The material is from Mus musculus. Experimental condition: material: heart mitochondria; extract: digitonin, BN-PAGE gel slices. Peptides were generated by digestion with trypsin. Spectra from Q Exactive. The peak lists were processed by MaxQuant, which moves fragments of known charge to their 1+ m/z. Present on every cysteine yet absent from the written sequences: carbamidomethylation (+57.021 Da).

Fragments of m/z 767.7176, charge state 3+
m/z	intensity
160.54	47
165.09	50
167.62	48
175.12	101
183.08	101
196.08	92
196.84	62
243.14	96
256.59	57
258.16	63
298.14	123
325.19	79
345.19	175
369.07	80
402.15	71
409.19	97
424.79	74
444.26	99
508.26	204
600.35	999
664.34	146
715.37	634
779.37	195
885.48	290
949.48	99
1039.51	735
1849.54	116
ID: GVGPIKENDEIEAGIDGVVSM(+15.99)R [0.90]
Mods: oxidation on M21; Chemical formula: C96H161N27O36S; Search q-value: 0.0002; Neutral mass: 2300.131 Da
Annotated peaks: y(1) 175.12, y(2)-CH4SO 258.16, y(3)-CH4SO 345.19, y(3) 409.19, y(4)-CH4SO 444.26, y(4) 508.26, y(6)-CH4SO 600.35, y(6) 664.34, y(7)-CH4SO 715.37, y(7) 779.37, y(9)-CH4SO 885.48, y(9) 949.48, b(10) 1039.51